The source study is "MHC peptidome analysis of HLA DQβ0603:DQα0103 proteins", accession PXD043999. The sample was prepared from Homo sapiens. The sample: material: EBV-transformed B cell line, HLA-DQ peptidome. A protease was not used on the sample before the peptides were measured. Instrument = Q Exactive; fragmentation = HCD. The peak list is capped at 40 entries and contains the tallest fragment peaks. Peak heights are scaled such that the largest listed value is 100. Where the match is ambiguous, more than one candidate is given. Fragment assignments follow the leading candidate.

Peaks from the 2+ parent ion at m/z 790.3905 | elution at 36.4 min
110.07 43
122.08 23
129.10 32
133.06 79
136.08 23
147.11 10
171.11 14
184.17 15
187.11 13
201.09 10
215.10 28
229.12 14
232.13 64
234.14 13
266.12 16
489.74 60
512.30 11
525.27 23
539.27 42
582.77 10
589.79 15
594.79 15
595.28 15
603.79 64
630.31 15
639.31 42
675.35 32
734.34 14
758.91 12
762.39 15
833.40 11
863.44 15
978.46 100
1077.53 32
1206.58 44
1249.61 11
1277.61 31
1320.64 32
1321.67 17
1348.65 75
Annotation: 133.06: y1 +N; 232.13: y2 +V; 512.30: b4; 675.35: b5 +Y; 762.39: b6 +S; 863.44: b7 +T; 978.46: b8 +D; 489.74: b8^2; 1077.53: b9 +V; 539.27: b9^2; 1206.58: b10 +E; 603.79: b10^2; 1277.61: b11 +A; 639.31: b11^2; 1348.65: b12 +A; 215.10: y2-NH3; 594.79: b10-H2O^2; 595.28: b10-NH3^2; 630.31: b11-H2O^2; 171.11: internal-AV; 201.09: internal-EA; 229.12: internal-VE; 136.08: imm. Y
Ranking:
* IRQNYSTDVEAAVN [confident, 99%]
Chemical formula: C66H106N20O25; Monoisotopic mass: 1578.7638 Da; Precursor error: +1.7 ppm; Intensity explained: 73%; Protein: Ferritin light chain (FTL, P02792); Location: 5-18; Protein's organism: Homo sapiens; Residues whose order the peaks leave open: I1-N4